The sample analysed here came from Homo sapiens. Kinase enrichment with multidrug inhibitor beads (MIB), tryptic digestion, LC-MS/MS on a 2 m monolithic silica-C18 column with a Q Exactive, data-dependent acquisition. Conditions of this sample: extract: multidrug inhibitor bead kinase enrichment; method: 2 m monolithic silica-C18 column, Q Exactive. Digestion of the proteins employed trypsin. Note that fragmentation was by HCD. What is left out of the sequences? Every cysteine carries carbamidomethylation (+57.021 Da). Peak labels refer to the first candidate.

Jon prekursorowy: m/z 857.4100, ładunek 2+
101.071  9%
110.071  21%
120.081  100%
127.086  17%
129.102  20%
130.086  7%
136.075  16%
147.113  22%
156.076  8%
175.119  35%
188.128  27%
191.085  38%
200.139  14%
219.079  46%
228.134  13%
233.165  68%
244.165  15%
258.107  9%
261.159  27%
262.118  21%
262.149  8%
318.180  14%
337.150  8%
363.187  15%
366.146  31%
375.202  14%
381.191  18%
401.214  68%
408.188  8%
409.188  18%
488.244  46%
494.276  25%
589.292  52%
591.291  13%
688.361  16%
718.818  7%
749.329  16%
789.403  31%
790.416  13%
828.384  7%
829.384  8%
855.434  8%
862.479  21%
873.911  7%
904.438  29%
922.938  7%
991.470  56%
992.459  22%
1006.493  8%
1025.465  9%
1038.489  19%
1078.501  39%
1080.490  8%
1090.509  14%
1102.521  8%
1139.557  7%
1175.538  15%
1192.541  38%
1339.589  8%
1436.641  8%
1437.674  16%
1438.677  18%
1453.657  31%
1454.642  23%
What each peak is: immonium F 120.081, y1 175.119, a2 233.165, b2 261.159, FN internal 262.118, b3 318.180, b4 375.202, y3 401.214, FGGF internal 409.188, y4 488.244, y5 589.292, y6 688.361, y14-NH3²⁺ 718.818, y7 789.403, y8 904.438, y9 991.470, y10 1078.501, y11 1192.541, y12 1339.589, y14-NH3 1436.641, y14 1453.657
Putative peptide: LFGGFNSSDTVTSPQ(+0.98)R, very high, 99%
Modified residues: deamidation on Q15
Elemental formula: C74H112N20O27
Theoretical neutral mass: 1712.8006 Da
Backbone bonds with an ion: 13 of 15
Protein match: Proto-oncogene tyrosine-protein kinase Src (SRC, P12931)
Location: 63-78
Protein's organism: Homo sapiens
Residues whose order the peaks leave open: L1-F2, P14-Q15